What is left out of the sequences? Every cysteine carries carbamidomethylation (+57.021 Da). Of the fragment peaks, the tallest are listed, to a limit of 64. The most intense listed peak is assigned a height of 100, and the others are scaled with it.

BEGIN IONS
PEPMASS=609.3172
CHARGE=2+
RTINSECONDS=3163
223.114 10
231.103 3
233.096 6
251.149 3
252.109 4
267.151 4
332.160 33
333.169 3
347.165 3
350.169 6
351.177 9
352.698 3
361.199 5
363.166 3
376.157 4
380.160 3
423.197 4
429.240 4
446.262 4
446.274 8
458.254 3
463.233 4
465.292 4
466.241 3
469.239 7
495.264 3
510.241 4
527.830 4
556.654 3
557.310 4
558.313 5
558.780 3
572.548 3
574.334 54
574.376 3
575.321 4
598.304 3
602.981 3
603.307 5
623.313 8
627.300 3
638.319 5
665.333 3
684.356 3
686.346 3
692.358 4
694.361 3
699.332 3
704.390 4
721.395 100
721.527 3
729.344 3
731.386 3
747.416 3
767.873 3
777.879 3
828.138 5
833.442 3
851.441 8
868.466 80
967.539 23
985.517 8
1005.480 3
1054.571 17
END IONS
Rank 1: YSVFFQSLAR
Estimated confidence: high
PTMs: none
Chemical formula: C58H84N14O15
Calculated monoisotopic mass: 1216.6241 Da
Explained intensity: 64%
Residues whose order the peaks leave open: S7-R10
Explained peaks: 446.27 (y4) | 574.33 (y5) | 721.40 (y6) | 361.20 (y6^2) | 868.47 (y7) | 967.54 (y8) | 1054.57 (y9) | 350.17 (b3) | 429.24 (y4-NH3) | 557.31 (y5-NH3) | 851.44 (y7-NH3) | 233.10 (b2-H2O) | 332.16 (b3-H2O) | 363.17 (int FQS)

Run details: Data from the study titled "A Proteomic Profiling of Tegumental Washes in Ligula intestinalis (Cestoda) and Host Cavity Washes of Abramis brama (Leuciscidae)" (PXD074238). The sample: extract: PBS wash with protease inhibitors. Digestion of the proteins employed trypsin. Which instrument? timsTOF Pro.